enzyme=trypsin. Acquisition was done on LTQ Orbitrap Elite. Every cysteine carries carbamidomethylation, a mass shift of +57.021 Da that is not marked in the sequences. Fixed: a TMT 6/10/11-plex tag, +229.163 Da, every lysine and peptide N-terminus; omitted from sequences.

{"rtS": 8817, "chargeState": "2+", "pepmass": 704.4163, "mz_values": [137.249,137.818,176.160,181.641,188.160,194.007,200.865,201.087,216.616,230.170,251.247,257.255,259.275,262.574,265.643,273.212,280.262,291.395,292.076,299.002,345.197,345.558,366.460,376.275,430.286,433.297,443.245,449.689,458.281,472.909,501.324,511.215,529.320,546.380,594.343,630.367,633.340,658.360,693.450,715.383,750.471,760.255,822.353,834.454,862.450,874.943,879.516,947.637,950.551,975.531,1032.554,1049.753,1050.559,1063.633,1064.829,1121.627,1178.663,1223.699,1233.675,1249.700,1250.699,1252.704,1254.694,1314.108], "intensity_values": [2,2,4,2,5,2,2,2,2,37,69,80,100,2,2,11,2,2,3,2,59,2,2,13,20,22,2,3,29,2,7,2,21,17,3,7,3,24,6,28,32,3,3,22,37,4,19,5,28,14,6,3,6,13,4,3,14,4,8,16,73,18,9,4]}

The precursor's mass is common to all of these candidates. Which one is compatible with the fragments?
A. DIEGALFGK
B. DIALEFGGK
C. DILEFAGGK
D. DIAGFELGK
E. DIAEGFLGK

E (DIAEGFLGK). b and y ions matched to peaks: 10 for A, 10 for B, 8 for C, 12 for D and 16 for E.

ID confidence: almost certain
Identified fragments: 201.09 is int AE, 230.17 is intact tag, 345.20 is b1, 376.28 is y1, 430.29 is a2, 433.30 is y2, 458.28 is b2, 501.32 is a3, 529.32 is b3, 546.38 is y3, 630.37 is a4, 658.36 is b4, 693.45 is y4, 715.38 is b5, 750.47 is y5, 834.45 is a6, 862.45 is b6, 879.52 is y6, 950.55 is y7, 975.53 is b7, 1032.55 is b8, 1063.63 is y8